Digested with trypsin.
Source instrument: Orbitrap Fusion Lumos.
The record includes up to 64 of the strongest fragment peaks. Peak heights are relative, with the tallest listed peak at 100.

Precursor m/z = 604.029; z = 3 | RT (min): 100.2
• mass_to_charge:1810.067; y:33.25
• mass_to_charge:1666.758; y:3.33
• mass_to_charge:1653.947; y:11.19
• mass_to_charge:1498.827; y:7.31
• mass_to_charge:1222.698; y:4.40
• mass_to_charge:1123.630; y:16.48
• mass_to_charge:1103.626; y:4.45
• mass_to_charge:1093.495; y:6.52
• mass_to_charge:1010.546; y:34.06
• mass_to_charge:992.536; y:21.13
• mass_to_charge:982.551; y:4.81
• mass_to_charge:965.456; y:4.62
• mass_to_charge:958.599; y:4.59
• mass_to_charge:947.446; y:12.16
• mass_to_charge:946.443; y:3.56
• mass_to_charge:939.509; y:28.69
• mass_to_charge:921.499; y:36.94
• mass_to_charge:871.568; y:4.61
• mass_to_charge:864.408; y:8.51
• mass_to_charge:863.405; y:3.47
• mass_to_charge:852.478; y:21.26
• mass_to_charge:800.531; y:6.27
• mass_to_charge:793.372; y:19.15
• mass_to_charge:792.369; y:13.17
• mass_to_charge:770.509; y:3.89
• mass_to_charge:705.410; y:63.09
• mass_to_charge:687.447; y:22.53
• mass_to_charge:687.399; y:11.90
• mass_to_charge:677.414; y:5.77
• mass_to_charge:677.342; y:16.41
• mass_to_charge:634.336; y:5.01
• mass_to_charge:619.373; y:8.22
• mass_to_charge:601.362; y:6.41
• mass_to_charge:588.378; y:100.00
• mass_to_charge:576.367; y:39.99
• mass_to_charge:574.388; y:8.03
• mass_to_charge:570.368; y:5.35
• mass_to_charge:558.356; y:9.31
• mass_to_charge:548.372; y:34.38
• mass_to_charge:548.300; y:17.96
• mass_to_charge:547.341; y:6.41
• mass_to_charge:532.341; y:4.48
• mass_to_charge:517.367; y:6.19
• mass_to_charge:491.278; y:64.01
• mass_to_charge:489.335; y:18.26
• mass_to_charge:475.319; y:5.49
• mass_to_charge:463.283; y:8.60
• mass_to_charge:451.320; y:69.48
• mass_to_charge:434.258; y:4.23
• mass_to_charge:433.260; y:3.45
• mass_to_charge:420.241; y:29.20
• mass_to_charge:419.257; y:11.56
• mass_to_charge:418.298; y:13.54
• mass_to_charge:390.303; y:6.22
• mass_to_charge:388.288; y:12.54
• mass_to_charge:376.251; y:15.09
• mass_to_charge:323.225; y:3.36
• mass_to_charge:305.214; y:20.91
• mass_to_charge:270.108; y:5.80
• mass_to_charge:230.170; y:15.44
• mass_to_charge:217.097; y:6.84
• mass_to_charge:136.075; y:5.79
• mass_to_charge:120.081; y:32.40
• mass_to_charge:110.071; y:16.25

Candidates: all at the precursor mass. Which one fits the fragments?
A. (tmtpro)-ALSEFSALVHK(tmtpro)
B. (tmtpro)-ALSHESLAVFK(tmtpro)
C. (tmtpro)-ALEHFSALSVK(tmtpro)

Answer: A ((tmtpro)-ALSEFSALVHK(tmtpro)).

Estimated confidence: 99%
What each peak is: immonium H at 110.071, immonium F at 120.081, whole tag at 305.214, b1 at 376.251, y1 at 451.320, b2 at 489.335, a3 at 548.372, b3-H2O at 558.356, y2-H2O at 570.368, b3 at 576.367, y2 at 588.378, a4 at 677.414, b4-H2O at 687.399, y3 at 687.447, b4 at 705.410, y4 at 800.531, b5 at 852.478, y5 at 871.568, b6-H2O at 921.499, b6 at 939.509, y6 at 958.599, a7 at 982.551, b7-H2O at 992.536, b7 at 1010.546, b8 at 1123.630, b9 at 1222.698, p at 1810.067